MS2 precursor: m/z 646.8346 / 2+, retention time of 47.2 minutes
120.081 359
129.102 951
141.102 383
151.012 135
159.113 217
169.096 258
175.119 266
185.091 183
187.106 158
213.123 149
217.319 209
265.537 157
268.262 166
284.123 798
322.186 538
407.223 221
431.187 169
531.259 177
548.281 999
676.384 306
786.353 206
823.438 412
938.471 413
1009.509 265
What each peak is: 120.081 = imm(F); 159.113 = a2; 169.096 = b2-18; 175.119 = y1; 185.091 = int(SP); 187.106 = b2; 284.123 = int(PAD); 322.186 = y2; 531.259 = y4-17; 548.281 = y4; 823.438 = y6; 938.471 = y7; 1009.509 = y8
Putative peptide: VSPADFKPEFR, 0.99
Calculated mass: 1291.6561 Da | Precursor mass error: -1.1 ppm | Backbone bonds with an ion: 7 of 10 | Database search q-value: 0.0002

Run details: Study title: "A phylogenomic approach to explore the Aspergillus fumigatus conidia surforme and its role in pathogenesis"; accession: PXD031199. Trypsin shaving of 1e9 conidia for 5 min at 37 C, filtered, acidified, dried; nanoLC (C18, 90 min gradient) on Q Exactive HF, Top15 DDA, positive mode. Conditions of this sample: material: conidial surface peptides (trypsin shaving); medium: potato dextrose agar. Enzyme used for proteolysis: trypsin. MS/MS acquired on Q Exactive HF.